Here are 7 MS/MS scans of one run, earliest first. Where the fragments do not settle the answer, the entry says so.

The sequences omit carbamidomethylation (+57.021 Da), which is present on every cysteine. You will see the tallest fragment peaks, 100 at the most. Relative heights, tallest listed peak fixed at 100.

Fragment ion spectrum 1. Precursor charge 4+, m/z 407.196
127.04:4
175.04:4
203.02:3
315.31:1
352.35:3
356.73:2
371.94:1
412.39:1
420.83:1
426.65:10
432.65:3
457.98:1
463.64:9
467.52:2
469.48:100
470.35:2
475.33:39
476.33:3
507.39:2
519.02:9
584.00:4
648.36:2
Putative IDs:
- AMQESQQGHKGEAPK, 90%
PTMs: none; Elemental formula: C66H108N22O24S; Calculated mass: 1624.7628 Da; Observed mass: 1624.755 Da
Assignments: 469.48 y13-H2O(3+), 475.33 y13(3+), 426.65 y12-H2O(3+), 519.02 y14(3+), 175.04 a2, 584.00 y11(2+), 203.02 b2, 432.65 y12(3+)

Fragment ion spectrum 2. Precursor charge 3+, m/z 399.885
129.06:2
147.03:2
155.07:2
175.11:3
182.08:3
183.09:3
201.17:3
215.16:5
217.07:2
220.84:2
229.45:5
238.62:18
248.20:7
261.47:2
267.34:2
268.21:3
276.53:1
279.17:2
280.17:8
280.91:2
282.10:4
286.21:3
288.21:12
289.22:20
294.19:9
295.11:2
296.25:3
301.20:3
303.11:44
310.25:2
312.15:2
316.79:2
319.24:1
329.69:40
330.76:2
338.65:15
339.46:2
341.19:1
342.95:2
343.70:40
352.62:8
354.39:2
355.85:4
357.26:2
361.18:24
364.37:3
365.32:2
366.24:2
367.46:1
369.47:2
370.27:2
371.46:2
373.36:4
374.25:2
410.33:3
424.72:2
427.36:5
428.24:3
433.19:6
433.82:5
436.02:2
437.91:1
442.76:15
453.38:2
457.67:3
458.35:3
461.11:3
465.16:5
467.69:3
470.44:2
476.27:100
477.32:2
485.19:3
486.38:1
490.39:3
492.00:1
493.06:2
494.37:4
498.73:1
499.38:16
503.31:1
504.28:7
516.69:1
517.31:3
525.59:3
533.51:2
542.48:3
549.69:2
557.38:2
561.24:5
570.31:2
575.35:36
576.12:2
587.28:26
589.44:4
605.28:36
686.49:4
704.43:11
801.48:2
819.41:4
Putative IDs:
- EALHATVDLTK, 99%
PTMs: none; Elemental formula: C52H88N14O18; Calculated mass: 1196.6401 Da; Observed mass: 1196.633 Da
Assignments: 476.27 y4, 303.11 b6-H2O(2+), 329.69 y6-H2O(2+), 575.35 y5, 605.28 b6-H2O, 361.18 y3, 238.62 y4(2+), 499.38 y9(2+), 442.76 y8(2+), 338.65 y6(2+), 288.21 y5(2+), 704.43 b7-H2O, 248.20 y2, 201.17 b2, 286.21 a3, 477.32 y4+i, 147.03 y1

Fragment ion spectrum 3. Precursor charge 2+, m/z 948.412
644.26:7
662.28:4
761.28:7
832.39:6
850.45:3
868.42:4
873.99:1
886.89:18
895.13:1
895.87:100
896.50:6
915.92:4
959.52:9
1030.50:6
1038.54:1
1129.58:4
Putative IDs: none found
Observed mass: 1894.809 Da

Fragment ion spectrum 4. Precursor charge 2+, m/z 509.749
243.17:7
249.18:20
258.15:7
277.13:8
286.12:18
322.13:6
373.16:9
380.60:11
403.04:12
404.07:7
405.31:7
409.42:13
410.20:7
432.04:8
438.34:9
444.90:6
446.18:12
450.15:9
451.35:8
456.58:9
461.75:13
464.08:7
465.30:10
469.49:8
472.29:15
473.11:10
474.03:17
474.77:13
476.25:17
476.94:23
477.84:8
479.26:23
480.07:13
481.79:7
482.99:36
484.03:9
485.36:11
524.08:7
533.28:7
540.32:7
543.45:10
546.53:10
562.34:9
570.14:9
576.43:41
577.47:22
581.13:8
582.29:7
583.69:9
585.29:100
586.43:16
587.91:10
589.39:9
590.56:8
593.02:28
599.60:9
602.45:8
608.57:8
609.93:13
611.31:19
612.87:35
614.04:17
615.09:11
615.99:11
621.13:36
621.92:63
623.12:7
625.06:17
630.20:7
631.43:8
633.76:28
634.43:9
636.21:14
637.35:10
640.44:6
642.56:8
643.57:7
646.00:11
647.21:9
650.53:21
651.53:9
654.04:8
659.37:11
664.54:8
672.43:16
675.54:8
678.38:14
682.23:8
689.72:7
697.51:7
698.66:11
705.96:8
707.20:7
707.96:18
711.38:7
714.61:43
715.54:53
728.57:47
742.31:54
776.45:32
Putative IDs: unassigned
Observed mass: 1017.483 Da

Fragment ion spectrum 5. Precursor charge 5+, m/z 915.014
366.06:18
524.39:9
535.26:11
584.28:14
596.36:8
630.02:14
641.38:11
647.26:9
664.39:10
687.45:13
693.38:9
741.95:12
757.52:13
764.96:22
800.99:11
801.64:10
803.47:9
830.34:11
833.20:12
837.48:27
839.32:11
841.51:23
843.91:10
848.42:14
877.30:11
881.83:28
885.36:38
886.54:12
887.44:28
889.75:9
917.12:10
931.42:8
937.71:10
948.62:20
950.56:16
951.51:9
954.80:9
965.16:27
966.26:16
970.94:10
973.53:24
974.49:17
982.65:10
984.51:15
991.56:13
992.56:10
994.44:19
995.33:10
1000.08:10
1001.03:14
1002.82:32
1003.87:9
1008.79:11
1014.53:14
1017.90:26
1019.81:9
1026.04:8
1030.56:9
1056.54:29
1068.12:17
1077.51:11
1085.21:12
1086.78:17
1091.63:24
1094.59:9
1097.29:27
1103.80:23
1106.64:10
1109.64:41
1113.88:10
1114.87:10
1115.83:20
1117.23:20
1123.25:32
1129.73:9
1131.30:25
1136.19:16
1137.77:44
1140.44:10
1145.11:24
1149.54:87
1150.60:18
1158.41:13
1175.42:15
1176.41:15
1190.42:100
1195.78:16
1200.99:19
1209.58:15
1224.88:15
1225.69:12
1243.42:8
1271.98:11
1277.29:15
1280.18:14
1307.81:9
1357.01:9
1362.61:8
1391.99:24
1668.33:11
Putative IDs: no peptide assigned
Observed mass: 4570.034 Da

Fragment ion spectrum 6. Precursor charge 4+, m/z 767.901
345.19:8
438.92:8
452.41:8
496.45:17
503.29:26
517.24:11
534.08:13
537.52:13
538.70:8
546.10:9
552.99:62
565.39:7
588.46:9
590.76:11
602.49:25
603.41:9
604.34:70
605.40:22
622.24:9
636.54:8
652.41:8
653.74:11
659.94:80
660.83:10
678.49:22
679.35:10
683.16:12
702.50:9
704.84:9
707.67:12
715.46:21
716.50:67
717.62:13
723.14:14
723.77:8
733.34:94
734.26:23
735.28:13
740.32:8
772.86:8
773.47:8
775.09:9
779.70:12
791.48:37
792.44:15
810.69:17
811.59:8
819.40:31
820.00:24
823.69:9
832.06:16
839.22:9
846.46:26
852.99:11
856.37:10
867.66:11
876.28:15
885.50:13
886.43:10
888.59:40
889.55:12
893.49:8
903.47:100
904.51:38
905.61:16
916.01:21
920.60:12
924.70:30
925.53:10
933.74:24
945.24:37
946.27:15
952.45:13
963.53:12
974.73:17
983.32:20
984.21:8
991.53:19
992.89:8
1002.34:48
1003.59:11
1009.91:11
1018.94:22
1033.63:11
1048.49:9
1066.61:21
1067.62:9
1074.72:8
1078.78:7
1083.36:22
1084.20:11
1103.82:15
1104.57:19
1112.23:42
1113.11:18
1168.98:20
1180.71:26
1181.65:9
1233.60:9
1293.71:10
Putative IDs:
- IGHQELILEAVDLLCALNYGLETENLK, 99%
PTMs: only the fixed ones; Elemental formula: C136H222N34O44S; Calculated mass: 3067.5900 Da; Observed mass: 3067.575 Da
Assignments: 903.47 y8, 733.34 y6, 659.94 b12(2+), 604.34 y5, 716.50 b13(2+), 552.99 b10(2+), 1002.34 b18(2+), 1112.23 b20(2+), 888.59 b16(2+), 791.48 b7, 945.24 b17(2+), 819.40 y14(2+), 1180.71 y10, 846.46 y7, 503.29 y4, 602.49 b11(2+), 933.74 y16(2+), 734.26 y6+i, 605.40 y5+i, 1066.61 y9, 1104.57 b10, 792.44 b7+i, 885.50 y8-H2O, 852.99 b15(2+), 1033.63 b9, 1293.71 y11, 1181.65 y10+i, 1067.62 y9+i, 1048.49 y9-H2O, 772.86 b14(2+), 452.41 y8(2+), 992.89 b18-H2O(2+), 565.39 b5

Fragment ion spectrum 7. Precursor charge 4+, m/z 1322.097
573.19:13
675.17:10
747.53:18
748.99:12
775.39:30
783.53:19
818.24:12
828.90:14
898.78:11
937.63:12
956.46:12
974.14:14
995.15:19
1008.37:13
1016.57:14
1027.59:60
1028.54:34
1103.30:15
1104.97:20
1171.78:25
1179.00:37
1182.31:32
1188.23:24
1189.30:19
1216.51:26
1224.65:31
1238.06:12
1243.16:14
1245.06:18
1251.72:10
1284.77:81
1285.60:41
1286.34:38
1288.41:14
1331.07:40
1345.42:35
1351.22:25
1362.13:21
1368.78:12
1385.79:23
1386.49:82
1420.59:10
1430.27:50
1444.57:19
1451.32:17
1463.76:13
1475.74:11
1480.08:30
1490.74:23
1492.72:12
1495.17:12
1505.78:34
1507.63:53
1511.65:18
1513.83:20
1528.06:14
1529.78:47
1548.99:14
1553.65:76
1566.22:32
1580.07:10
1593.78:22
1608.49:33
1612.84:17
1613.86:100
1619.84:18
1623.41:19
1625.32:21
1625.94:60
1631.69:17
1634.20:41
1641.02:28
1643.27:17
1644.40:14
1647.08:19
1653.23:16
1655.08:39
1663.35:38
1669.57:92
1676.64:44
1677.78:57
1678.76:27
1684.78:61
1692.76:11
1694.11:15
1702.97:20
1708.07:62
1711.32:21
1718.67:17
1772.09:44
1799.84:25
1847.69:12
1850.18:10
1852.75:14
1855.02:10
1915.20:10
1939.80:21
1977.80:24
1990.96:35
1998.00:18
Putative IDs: unknown
Observed mass: 5284.359 Da

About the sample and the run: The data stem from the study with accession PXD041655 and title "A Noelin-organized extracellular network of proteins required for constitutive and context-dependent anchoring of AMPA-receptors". The study's record names Mus musculus and Rattus norvegicus. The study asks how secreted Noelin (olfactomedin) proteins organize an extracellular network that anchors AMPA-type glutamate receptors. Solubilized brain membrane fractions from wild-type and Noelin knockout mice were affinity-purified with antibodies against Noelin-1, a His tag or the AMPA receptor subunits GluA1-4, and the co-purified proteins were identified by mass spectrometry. The sample: method: Orbitrap Elite, nanoLC-MS/MS, CID top-10, positive; genotype: wild type; treatment: affinity purification with anti-His-tag antibody. enzyme=trypsin. Which fragmentation method? CID. The fragment scans are low resolution (about ±0.5 m/z).